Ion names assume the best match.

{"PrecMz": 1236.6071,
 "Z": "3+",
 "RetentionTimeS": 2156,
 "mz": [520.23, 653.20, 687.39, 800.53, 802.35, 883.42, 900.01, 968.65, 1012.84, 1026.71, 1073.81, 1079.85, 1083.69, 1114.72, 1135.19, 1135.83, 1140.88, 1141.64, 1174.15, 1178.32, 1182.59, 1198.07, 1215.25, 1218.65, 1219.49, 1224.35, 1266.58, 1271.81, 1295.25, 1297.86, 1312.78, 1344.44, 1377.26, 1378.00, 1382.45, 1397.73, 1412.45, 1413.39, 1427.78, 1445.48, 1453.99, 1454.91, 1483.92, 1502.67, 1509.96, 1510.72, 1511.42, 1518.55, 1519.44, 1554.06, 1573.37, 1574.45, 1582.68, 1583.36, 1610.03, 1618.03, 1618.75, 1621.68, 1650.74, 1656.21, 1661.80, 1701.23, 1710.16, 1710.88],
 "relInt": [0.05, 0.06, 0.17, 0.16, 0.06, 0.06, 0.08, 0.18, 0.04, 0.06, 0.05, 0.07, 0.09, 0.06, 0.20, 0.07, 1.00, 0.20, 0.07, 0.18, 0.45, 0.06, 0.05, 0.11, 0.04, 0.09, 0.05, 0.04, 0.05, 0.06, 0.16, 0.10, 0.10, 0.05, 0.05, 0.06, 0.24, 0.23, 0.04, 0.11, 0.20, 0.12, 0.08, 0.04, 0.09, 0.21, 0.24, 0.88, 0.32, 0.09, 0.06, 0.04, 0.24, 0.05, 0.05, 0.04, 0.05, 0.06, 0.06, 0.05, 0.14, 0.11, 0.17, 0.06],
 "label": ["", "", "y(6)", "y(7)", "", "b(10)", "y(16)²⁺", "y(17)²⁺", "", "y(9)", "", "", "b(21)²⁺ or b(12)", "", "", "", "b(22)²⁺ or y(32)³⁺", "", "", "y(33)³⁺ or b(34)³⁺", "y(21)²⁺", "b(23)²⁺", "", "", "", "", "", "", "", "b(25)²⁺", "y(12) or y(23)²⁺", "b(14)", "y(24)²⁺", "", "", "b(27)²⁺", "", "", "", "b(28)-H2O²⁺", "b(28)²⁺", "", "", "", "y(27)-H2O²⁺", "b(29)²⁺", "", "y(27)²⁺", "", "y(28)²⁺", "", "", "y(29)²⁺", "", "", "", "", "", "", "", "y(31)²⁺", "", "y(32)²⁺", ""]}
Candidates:
1. SSLPSAGAPDAEFNPNTDHTRDNAQSLILPQLSSR via the M+1 peak | 99%
Molecular formula: C156H248N48O57; Calculated monoisotopic mass: 3705.7983 Da; Share of listed intensity explained: 60%

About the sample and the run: Derived from Rattus norvegicus. Sample details: strain: Brown Norway; material: retina. Protease for the digest: trypsin. Instrument = LTQ Orbitrap Velos. Fragment tolerance: 0.5 m/z.